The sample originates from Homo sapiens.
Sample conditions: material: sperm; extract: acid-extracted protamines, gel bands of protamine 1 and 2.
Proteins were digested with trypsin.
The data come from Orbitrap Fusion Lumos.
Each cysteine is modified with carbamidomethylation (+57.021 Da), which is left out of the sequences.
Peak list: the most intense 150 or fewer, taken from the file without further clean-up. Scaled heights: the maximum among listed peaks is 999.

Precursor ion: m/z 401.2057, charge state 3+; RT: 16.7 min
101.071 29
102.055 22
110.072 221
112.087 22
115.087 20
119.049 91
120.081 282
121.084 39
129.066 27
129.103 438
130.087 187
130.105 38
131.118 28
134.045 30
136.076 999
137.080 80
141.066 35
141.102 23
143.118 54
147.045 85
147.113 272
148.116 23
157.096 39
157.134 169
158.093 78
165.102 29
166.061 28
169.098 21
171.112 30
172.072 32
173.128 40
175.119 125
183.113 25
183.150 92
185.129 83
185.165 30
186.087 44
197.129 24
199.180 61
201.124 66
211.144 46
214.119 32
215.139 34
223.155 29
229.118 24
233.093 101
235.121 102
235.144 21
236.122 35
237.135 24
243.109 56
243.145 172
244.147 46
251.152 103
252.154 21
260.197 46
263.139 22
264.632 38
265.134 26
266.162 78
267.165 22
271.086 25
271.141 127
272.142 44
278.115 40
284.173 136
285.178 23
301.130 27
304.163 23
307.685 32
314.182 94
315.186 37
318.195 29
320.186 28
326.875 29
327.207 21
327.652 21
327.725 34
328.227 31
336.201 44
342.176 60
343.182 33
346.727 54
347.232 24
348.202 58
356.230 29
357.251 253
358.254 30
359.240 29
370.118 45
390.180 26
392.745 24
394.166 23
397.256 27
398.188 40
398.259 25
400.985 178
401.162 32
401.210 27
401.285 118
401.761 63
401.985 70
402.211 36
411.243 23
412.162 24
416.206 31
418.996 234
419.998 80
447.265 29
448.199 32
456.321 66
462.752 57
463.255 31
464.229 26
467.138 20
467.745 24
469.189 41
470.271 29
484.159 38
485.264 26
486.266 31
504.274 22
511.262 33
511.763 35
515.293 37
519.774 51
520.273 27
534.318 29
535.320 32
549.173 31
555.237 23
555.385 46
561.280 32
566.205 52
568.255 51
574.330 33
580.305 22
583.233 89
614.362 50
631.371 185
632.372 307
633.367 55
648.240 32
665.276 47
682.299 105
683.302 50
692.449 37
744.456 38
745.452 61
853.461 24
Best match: YN[+0.9840]ACHVVPIK (confidence 0.35)
Peak labels: 147.113 y1; 260.197 y2; 357.251 y3; 456.321 y4; 555.385 y5; 692.449 y6; 346.727 y6^2; 519.774 y9^2; 129.103 y1-H2O; 130.087 y1-NH3; 511.262 y9-NH3^2; 401.210 p^3; 336.201 internal-HVV; 484.159 internal-N[+0.9840]ACH; 110.072 imm. H; 136.076 imm. Y; 130.105 y1-H2O iso1; 137.080 imm. Y iso1; 148.116 y1 iso1; 347.232 y6^2 iso1; 358.254 y3 iso1; 511.763 y9-NH3^2 iso1; 520.273 y9^2 iso1